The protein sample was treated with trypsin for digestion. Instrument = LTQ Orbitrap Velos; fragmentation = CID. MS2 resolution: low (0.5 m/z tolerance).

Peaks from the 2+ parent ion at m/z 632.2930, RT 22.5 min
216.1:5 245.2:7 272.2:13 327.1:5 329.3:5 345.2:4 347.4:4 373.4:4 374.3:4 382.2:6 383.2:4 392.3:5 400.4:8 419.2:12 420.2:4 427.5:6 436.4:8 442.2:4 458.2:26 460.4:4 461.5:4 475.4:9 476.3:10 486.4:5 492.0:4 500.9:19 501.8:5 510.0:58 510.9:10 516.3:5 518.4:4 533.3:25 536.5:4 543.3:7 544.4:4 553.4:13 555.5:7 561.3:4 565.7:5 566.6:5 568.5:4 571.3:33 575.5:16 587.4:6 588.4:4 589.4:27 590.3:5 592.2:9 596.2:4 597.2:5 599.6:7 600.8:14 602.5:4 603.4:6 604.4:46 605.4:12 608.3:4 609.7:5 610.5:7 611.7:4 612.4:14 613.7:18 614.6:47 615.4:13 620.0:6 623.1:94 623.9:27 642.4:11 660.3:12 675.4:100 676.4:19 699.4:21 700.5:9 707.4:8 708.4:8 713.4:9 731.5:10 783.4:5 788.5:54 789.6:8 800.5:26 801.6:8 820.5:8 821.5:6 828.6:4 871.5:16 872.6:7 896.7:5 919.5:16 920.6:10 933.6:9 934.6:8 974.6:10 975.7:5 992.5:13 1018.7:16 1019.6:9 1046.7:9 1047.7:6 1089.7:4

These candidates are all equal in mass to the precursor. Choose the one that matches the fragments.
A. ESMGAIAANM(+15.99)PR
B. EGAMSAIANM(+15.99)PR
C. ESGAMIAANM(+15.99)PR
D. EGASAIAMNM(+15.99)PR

Answer: C (ESGAMIAANM(+15.99)PR). Matched fragment ions of the b and y series: 13 for A, 10 for B, 16 for C and 9 for D.

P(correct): 99%
Peaks accounted for:
* 272.2 = y(2)
* 327.1 = b(4)-H2O
* 345.2 = b(4)
* 419.2 = y(3)
* 420.2 = y(3)+i
* 458.2 = b(5)-H2O
* 476.3 = b(5)
* 516.3 = y(4)-NH3
* 533.3 = y(4)
* 561.3 = a(6)
* 571.3 = b(6)-H2O
* 587.4 = y(5)-NH3
* 589.4 = b(6)
* 590.3 = b(6)+i
* 604.4 = y(5)
* 605.4 = y(5)+i
* 623.1 = parent-H2O^2
* 642.4 = b(7)-H2O
* 660.3 = b(7)
* 675.4 = y(6)
* 676.4 = y(6)+i
* 713.4 = b(8)-H2O
* 731.5 = b(8)
* 788.5 = y(7)
* 789.6 = y(7)+i
* 919.5 = y(8)
* 920.6 = y(8)+i
* 992.5 = b(10)